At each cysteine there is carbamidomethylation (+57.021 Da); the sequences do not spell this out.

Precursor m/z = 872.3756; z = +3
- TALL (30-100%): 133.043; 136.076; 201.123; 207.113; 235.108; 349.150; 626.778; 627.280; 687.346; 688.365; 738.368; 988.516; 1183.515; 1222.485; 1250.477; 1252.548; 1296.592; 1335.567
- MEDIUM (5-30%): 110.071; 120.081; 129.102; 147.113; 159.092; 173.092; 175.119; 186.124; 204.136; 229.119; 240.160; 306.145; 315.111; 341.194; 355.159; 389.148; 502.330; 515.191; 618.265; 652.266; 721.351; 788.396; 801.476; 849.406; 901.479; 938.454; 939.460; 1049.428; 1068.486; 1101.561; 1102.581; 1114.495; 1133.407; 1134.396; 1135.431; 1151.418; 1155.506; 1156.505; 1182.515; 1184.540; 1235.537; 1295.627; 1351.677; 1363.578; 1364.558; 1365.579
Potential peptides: unidentified

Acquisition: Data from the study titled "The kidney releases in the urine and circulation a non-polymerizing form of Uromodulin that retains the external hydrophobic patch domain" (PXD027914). The sample under study is from Homo sapiens. Conditions of this sample: material: urine; method: Orbitrap Exploris 480, FAIMS 3 compensation voltages, 180 min gradient. The proteins had been digested by trypsin. Fragment ions were generated by HCD.